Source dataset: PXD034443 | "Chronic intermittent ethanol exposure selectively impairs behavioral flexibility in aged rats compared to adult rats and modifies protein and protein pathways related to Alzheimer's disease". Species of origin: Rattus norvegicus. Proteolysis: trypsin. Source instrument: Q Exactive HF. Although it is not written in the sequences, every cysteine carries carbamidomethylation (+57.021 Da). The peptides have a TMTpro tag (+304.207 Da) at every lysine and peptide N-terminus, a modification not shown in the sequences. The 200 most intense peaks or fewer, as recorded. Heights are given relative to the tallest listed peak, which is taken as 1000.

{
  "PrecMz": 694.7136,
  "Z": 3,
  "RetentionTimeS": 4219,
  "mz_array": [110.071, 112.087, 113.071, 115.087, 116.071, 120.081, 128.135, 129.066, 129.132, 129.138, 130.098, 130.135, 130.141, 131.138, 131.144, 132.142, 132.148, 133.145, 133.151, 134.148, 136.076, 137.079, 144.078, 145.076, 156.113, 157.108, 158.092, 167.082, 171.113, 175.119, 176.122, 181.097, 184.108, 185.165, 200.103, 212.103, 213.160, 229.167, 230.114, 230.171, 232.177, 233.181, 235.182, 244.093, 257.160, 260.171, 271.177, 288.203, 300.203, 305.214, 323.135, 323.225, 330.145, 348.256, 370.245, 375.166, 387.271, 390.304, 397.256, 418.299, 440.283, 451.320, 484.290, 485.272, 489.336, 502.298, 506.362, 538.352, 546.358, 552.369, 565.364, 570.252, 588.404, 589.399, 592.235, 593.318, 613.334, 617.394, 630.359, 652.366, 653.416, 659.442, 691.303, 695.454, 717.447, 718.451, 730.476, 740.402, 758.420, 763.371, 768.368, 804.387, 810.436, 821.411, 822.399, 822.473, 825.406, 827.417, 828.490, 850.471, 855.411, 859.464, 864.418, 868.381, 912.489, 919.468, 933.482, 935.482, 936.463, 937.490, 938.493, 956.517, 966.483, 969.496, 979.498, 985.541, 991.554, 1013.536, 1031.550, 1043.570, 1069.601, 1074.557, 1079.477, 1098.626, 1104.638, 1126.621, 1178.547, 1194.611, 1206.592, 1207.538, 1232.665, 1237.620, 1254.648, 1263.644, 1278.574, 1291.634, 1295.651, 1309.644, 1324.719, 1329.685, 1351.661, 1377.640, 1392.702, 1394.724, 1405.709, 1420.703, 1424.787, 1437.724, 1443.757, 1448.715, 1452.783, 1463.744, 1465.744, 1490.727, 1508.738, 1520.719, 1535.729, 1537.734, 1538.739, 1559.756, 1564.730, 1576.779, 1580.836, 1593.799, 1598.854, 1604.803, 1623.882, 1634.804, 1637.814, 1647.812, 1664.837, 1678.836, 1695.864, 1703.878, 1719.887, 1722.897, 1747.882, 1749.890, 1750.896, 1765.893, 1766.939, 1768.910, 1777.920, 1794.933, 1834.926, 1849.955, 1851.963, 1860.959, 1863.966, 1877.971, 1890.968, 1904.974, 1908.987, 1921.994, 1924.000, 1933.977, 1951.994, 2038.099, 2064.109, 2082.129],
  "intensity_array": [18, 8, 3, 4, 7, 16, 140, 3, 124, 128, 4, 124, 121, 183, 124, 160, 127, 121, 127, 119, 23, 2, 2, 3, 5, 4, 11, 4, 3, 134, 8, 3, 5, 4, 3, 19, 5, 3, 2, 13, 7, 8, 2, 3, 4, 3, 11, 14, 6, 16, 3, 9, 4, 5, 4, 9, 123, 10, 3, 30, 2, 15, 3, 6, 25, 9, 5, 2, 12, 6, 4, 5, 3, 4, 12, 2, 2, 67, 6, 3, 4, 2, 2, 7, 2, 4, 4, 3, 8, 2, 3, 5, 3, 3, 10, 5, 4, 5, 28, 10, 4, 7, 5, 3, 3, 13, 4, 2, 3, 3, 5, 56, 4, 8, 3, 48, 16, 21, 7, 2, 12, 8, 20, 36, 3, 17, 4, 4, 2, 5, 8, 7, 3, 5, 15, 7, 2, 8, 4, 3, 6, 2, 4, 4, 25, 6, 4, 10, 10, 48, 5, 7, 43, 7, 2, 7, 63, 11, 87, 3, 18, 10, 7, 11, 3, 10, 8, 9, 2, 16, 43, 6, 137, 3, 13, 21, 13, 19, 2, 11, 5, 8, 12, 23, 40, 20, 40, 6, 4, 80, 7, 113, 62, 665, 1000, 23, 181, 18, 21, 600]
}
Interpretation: unassigned